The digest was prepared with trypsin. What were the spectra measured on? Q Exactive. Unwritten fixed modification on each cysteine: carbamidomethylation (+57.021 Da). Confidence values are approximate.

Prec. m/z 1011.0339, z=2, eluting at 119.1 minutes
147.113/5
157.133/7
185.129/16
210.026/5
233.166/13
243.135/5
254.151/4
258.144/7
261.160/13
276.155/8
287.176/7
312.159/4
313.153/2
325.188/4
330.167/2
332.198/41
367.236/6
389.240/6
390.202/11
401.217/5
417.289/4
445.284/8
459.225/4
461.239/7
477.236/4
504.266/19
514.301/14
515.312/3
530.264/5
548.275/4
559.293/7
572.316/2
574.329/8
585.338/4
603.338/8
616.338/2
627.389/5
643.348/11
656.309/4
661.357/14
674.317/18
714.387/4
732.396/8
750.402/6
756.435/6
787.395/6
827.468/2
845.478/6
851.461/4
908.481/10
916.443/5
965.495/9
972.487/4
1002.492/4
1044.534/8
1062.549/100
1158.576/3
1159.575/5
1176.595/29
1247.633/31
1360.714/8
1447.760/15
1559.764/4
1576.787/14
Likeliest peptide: AIFIESLANPGGTFVDIEK
Confidence: 99%
Alternatives: nothing close
Calculated monoisotopic mass: 2020.0517 Da
Precursor error: +0.8 ppm
Backbone bonds with an ion: 17 of 18
Neutral mass: 2020.053 Da
What each peak is: 1062.55 -> y10 | 332.20 -> b3 | 1247.63 -> y12 | 1176.60 -> y11 | 504.27 -> y4 | 185.13 -> b2 | 1447.76 -> y14 | 661.36 -> b6 | 1576.79 -> y15 | 261.16 -> internal IF | 233.17 -> internal IF-CO | 643.35 -> b6-H2O | 390.20 -> internal FIE | 908.48 -> y8 | 965.50 -> y9 | 276.16 -> y2 | 603.34 -> y5 | 574.33 -> b5 | 445.28 -> b4 | 1360.71 -> y13 | 1044.53 -> y10-H2O | 732.40 -> y6-H2O | 258.14 -> y2-H2O | 157.13 -> a2 | 559.29 -> internal PGGTFV | 389.24 -> y3 | 756.44 -> b7-H2O | 750.40 -> y6 | 845.48 -> b8 | 1159.58 -> y11-NH3 | 243.14 -> internal IE | 147.11 -> y1 | 417.29 -> a4 | 312.16 -> internal IES-H2O | 851.46 -> y7 | 1559.76 -> y15-NH3 | 477.24 -> internal FIES | 1158.58 -> y11-H2O | 330.17 -> internal IES | 313.15 -> internal PGGT | 827.47 -> b8-H2O